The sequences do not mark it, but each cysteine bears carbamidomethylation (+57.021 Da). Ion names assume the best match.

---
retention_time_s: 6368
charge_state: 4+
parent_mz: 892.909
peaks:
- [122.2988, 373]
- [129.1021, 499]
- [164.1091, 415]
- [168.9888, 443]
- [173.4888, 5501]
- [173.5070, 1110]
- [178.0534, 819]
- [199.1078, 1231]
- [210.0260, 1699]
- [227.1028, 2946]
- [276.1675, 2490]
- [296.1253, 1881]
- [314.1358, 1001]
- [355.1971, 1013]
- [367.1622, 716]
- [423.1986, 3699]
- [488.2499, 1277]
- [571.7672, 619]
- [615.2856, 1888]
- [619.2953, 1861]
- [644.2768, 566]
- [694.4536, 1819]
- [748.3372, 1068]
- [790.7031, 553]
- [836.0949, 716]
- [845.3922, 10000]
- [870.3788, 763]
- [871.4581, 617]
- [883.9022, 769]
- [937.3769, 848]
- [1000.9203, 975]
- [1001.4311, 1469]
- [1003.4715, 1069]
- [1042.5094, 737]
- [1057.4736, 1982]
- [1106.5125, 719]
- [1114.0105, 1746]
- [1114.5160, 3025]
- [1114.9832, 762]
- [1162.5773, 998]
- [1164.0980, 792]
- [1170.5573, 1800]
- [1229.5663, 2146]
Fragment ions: 845.3922 -> y7, 423.1986 -> y7++, 1114.5160 -> y10-H2O, 276.1675 -> y2, 1229.5663 -> y11, 1057.4736 -> b19++, 615.2856 -> y11++, 296.1253 -> int PES-H2O, 619.2953 -> y5, 694.4536 -> int PEKIIL, 1170.5573 -> b21++, 1114.0105 -> b20++, 488.2499 -> y4, 1003.4715 -> y9, 748.3372 -> y6, 314.1358 -> int PES, 1000.9203 -> b18++, 870.3788 -> b8
Leading candidate: THEDTTGQCGAETEEPEKIILPESAPEMPDTR
P(correct): 90%
Calculated mass: 3567.5981 Da
Matched intensity: 60%
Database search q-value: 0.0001

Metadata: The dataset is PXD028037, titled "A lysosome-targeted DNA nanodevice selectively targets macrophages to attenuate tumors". The biological source of the sample is Mus musculus. Protease: trypsin. Run on Orbitrap Fusion Lumos, fragmented with HCD.